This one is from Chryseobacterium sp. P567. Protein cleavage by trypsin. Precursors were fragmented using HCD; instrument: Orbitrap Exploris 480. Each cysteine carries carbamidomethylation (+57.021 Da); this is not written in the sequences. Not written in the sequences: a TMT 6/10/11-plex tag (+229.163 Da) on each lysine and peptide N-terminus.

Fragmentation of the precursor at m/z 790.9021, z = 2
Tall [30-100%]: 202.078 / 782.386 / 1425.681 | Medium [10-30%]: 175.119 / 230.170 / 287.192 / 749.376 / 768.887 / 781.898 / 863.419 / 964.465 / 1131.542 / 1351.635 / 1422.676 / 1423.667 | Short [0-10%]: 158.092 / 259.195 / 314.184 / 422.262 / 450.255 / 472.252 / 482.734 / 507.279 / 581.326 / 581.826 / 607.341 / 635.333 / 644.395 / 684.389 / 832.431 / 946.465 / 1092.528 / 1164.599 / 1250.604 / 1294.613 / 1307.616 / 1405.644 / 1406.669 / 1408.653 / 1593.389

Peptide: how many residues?
Its length is 13 residues.

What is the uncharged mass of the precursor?
Multiplying (m/z − 1.00728) by 2 gives a neutral mass of 1579.790 Da.

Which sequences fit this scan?
GYGQNNTQGTGVR
Probability: 99%

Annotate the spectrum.
y1-NH3 at 158.092 | y1 at 175.119 | whole tag at 230.170 | a1 at 259.195 | b1 at 287.192 | y3-NH3 at 314.184 | a2 at 422.262 | b2 at 450.255 | y5-NH3 at 472.252 | b3 at 507.279 | a4 at 607.341 | b4 at 635.333 | b5 at 749.376 | parent-H2O++ at 781.898 | parent-NH3++ at 782.386 | y8 at 832.431 | b6 at 863.419 | y9 at 946.465 | b7 at 964.465 | b8 at 1092.528 | y11 at 1131.542 | b10 at 1250.604 | y12 at 1294.613 | b11 at 1307.616 | b12 at 1406.669

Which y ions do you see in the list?
y1, y8, y9, y11 and y12.

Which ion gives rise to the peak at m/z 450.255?
You are looking at b2 at m/z 450.255, which corresponds to the first 2 residues (GY), charge 1+.

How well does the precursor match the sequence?
Calculated m/z 790.9026 implies an error of -0.6 ppm.

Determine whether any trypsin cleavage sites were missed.
None were missed.